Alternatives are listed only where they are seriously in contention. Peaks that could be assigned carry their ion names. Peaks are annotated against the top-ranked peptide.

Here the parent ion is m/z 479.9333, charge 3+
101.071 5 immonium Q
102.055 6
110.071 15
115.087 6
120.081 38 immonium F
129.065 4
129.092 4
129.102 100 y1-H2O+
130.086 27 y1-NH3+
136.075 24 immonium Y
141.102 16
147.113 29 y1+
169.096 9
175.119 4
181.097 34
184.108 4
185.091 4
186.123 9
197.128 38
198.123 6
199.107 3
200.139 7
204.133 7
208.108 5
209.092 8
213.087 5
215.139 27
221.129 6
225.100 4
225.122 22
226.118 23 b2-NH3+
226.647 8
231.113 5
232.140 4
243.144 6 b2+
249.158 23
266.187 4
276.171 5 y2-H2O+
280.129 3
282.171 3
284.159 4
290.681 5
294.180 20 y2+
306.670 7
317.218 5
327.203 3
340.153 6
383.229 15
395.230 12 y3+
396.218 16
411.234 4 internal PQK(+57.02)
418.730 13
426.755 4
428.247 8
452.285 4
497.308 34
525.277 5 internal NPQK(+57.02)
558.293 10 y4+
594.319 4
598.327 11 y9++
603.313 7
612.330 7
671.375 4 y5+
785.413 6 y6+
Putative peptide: KNPQK(+57.02)NLYTFK
Certainty: 50%
Measured neutral mass: 1436.778 Da

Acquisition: Sample organism: Escherichia coli. The digesting enzyme was trypsin. MS/MS on Q Exactive, fragmentation by HCD.